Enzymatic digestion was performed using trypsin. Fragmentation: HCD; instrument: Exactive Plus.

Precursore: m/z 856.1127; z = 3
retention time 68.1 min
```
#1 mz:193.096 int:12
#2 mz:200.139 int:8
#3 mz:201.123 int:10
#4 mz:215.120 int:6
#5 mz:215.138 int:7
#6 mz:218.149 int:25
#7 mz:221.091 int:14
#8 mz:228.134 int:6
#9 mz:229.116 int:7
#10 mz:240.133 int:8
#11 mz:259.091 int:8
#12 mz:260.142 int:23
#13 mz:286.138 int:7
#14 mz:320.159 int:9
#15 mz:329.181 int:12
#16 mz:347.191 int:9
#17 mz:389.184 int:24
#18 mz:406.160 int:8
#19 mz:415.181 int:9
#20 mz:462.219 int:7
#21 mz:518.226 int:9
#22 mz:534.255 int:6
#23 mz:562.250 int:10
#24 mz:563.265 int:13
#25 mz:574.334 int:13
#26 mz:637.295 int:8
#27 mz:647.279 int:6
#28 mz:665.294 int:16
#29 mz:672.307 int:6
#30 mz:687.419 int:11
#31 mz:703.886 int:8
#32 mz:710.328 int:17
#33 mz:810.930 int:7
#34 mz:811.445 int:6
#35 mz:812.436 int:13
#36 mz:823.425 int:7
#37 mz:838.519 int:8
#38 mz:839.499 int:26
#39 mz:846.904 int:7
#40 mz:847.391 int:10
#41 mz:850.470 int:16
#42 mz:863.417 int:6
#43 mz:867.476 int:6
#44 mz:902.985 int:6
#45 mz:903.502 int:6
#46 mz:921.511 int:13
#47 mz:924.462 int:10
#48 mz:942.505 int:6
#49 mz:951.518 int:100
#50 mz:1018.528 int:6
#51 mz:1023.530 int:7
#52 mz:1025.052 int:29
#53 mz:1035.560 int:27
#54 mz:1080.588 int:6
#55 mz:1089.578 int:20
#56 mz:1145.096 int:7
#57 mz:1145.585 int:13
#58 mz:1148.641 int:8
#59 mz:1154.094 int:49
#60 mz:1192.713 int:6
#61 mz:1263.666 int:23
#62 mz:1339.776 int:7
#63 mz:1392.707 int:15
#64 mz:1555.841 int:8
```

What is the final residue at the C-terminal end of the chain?
Lysine, K.

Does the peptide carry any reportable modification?
Negative.

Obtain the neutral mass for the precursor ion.
Applying (m/z − 1.00728) × 3 yields 2565.316 Da.

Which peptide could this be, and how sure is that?
MKEEFPAIVDRVQVTIFTDEAK, probability 99%

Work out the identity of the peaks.
200.14 -> y(2)-H2O; 201.12 -> y(2)-NH3; 215.14 -> internal TI; 218.15 -> y(2); 228.13 -> internal VQ; 259.09 -> internal EE; 260.14 -> b(2); 329.18 -> y(3)-H2O; 347.19 -> y(3); 389.18 -> b(3); 406.16 -> internal EEF; 462.22 -> y(4); 518.23 -> b(4); 534.26 -> internal KEEF; 563.27 -> y(5); 637.30 -> a(5); 647.28 -> b(5)-H2O; 665.29 -> b(5); 703.89 -> y(12)++; 710.33 -> y(6); 810.93 -> y(14)++; 823.43 -> y(7); 867.48 -> y(15)++; 902.99 -> y(16)++; 924.46 -> y(8); 942.51 -> y(17)-H2O++; 951.52 -> y(17)++; 1023.53 -> y(9); 1025.05 -> y(18)++; 1089.58 -> y(19)++; 1145.10 -> y(20)-H2O++; 1145.59 -> y(20)-NH3++; 1154.09 -> y(20)++

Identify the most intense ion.
The ion at m/z 951.518 is y(17)++, corresponding to the last 17 residues (PAIVDRVQVTIFTDEAK), charge 2+.

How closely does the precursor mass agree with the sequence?
Since the calculated m/z is 856.1122, the error works out to +0.5 ppm.

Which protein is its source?
Carbon monoxide dehydrogenase/acetyl-CoA synthase subunit alpha (P27988), residues 452 to 473 (other genes whose proteins hold it: 1).